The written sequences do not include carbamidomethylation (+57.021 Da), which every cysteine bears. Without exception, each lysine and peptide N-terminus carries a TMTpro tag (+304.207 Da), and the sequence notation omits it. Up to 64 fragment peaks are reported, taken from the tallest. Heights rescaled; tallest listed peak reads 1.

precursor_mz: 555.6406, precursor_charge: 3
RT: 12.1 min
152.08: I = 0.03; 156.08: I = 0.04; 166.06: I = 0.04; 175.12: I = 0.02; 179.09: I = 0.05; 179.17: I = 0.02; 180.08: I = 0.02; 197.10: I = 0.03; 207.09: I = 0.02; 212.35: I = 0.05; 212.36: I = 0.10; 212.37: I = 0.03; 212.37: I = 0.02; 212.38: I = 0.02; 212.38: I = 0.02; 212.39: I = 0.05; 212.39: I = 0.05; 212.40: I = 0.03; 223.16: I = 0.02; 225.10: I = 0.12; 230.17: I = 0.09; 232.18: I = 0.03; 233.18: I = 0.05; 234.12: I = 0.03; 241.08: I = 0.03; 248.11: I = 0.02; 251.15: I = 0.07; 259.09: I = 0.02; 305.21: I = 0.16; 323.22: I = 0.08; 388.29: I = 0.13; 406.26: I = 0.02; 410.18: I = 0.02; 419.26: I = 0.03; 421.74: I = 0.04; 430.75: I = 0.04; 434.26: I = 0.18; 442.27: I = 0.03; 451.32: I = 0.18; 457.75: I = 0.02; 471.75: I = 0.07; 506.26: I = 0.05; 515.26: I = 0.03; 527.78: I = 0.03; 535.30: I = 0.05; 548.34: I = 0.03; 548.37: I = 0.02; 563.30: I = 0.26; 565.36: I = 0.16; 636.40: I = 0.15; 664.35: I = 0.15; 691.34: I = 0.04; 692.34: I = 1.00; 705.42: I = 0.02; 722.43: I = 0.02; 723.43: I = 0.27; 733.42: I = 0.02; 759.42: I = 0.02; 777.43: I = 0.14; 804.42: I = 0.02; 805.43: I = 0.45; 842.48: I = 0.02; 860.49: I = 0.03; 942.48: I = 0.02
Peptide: EEEIHSANK
Chance of being right: 99%
PTMs: only the fixed ones
Precursor mass error: -1.6 ppm
Matched intensity: 76%
Cleavages seen: 8 of 8
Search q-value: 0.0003
Source protein: Rho guanine nucleotide exchange factor 10-like protein (Arhgef10l, M0RBM9)
Location: 701-709
Species: Rattus norvegicus
Precursor neutral mass: 1663.900 Da
Residues the ladder does not order: none
Explained peaks:
* 197.10 = int. HS-CO
* 207.09 = int. HS-H2O
* 223.16 = int. IH-CO
* 225.10 = int. HS
* 241.08 = int. EE-H2O
* 251.15 = int. IH
* 259.09 = int. EE
* 305.21 = tag ion
* 406.26 = a1
* 410.18 = int. HSAN
* 421.74 = y5-H2O++
* 430.75 = y5++
* 434.26 = b1
* 451.32 = y1
* 471.75 = b5++
* 506.26 = b6-H2O++
* 515.26 = b6++
* 535.30 = a2
* 548.34 = y2-NH3
* 563.30 = b2
* 565.36 = y2
* 636.40 = y3
* 664.35 = a3
* 692.34 = b3
* 705.42 = y4-H2O
* 723.43 = y4
* 777.43 = a4
* 805.43 = b4
* 842.48 = y5-H2O
* 860.49 = y5
* 942.48 = b5

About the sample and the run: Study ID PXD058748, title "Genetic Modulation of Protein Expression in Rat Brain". Sample species: Rattus norvegicus. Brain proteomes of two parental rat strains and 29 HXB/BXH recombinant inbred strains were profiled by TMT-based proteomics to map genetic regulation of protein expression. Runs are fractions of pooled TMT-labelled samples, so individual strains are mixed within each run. Experimental condition: material: whole brain. Protease for the digest: trypsin. Instrument: Orbitrap Fusion, HCD.